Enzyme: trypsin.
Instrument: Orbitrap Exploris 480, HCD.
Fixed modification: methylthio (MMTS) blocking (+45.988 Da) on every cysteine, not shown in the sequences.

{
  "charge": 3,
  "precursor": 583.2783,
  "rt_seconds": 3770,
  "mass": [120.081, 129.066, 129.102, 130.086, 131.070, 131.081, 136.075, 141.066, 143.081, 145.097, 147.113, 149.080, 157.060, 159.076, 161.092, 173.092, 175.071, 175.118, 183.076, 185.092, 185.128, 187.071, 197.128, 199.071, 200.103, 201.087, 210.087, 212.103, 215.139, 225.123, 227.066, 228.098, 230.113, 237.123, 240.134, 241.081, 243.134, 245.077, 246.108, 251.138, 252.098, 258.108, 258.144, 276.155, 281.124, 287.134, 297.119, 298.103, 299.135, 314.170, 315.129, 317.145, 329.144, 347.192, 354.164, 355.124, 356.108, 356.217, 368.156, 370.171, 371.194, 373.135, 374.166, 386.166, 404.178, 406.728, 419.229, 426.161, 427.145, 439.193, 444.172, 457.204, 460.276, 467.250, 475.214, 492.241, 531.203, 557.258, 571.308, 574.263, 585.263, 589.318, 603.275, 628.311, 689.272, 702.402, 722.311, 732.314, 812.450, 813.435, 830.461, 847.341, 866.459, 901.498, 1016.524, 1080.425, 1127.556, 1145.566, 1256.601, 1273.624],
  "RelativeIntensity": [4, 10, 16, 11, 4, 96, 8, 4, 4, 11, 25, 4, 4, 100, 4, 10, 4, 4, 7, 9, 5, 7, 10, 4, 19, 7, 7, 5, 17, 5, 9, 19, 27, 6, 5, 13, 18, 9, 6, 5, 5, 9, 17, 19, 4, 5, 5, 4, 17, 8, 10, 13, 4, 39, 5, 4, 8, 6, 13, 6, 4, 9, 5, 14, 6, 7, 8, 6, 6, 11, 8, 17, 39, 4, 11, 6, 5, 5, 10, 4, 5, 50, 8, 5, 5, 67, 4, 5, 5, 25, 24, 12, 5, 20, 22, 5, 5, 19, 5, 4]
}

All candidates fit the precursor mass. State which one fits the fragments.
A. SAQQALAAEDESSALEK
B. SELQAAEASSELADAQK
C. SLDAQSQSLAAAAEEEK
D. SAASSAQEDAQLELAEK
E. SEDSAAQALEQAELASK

Result: D, SAASSAQEDAQLELAEK. A count of matched b and y ions gives 5 for A, 1 for B, 2 for C, 19 for D and 2 for E.

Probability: 0.90
Annotation: 159.076 (b2), 131.081 (a2), 702.402 (y6), 589.318 (y5), 347.192 (y3), 460.276 (y4), 230.113 (b3), 147.113 (y1), 813.435 (y7-NH3), 830.461 (y7), 1016.524 (y9), 901.498 (y8), 276.155 (y2), 228.098 (internal ASS-H2O), 200.103 (internal AQ), 1145.566 (y10), 243.134 (internal LE), 299.135 (b4-H2O), 215.139 (internal LE-CO), 258.144 (y2-H2O), 457.204 (b6-H2O), 129.102 (y1-H2O), 386.166 (b5-H2O), 317.145 (b4), 847.341 (b9), 130.086 (y1-NH3), 475.214 (b6), 315.129 (internal DAQ), 571.308 (y5-H2O), 173.092 (internal AE-CO), 258.108 (internal QE), 245.077 (internal ED), 227.066 (internal ED-H2O), 373.135 (internal QED), 314.170 (internal ELA), 603.275 (b7), 444.172 (internal AQED), 183.076 (internal AE-H2O), 406.728 (y7-H2O++), 201.087 (internal AE), 187.071 (internal DA), 356.217 (internal LEL), 246.108 (internal ASS), 404.178 (b5), 1127.556 (y10-H2O), 585.263 (b7-H2O), 374.166 (internal SSAQ), 1256.601 (y11-NH3), 732.314 (b8), 812.450 (y7-H2O), 225.123 (internal LE-H2O), 287.134 (internal SAQ), 185.128 (internal LA), 628.311 (y11-H2O++), 212.103 (b3-H2O), 141.066 (b2-H2O), 371.194 (internal QLE), 1273.624 (y11), 157.060 (internal SS-H2O), 355.124 (internal QED-H2O), 329.144 (internal AQE), 175.071 (internal SS), 143.081 (internal AA)